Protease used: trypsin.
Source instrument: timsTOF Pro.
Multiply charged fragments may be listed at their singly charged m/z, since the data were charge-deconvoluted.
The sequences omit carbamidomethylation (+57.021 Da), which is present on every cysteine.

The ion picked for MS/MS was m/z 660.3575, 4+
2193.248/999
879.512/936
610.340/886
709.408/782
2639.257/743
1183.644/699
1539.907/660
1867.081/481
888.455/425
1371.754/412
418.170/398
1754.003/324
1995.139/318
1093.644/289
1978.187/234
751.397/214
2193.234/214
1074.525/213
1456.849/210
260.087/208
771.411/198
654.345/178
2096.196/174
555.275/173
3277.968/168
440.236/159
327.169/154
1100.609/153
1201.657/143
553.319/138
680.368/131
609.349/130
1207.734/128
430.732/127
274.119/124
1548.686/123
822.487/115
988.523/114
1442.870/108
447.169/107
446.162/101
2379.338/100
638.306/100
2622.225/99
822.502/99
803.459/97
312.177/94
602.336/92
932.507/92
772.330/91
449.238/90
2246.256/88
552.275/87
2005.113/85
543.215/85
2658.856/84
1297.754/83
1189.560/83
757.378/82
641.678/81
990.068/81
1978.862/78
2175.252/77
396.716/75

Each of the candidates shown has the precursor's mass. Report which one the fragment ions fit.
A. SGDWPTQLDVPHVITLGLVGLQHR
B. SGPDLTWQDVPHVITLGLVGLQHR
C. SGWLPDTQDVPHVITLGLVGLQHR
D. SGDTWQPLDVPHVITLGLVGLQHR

SGDWPTQLDVPHVITLGLVGLQHR, listed as A.

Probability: 99%
Peak assignments:
y2	312.18
y3	440.24
y4	553.32
y5	610.34
y6	709.41
y7	822.49
y8	879.51
y10	1093.64
y13	1442.87
y14	1539.91
y16	1754.00
y17	1867.08
y18	1995.14
y19	2096.20
y20	2193.25
y21	2379.34
b3	260.09
b4	446.16
b5	543.22
b7	772.33
y20-H2O	2175.25
a4	418.17
int PTQLD	555.28
int PTQLDV	654.35